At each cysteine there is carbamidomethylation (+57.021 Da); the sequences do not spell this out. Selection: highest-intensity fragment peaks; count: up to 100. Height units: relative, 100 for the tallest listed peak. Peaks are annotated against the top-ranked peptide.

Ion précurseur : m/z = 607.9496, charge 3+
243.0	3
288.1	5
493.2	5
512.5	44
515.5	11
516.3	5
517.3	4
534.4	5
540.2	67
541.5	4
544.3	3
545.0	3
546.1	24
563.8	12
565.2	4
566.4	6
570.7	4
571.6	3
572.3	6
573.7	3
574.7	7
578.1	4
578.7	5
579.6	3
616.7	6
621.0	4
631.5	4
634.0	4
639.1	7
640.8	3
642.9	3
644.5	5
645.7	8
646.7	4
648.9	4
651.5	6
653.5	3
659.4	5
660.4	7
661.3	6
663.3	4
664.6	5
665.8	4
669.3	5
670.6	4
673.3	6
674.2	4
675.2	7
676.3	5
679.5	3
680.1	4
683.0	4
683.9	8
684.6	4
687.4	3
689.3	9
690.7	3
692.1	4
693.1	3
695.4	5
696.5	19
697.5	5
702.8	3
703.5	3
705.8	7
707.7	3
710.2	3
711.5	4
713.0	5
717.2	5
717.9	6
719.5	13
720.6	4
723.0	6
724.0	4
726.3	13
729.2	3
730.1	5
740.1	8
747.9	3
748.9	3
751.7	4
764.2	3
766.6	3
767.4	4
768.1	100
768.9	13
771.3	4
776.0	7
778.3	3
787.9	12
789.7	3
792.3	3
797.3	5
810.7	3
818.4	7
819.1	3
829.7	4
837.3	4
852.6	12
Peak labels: y5 at 695.4, y13(2+) at 719.5, y14(2+) at 768.1, y14(3+) at 512.5, y15(3+) at 546.1, b3 at 288.1, y15-H2O(3+) at 540.2
Best hit: DATPASFSAHAANRFMQ
Confidence in the match: 99%
Mass error: +0.3 ppm | Share of listed intensity explained: 35% | Cleavages seen: 4 of 16 | Source protein: Alkaline phosphatase (SPBC14F5.13c, O60109) | Residues: 166-182 | Measured neutral mass: 1820.827 Da

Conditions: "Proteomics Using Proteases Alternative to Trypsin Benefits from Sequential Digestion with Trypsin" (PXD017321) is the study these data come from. Species: Schizosaccharomyces pombe OY26. Sample conditions: strain: oy26; material: whole cell lysate; extract: in-gel digest with AspN. Digestion of the proteins employed Asp-N. These are CID spectra acquired on LTQ Orbitrap Elite. Low-resolution MS/MS; allow 0.5 m/z on fragment masses.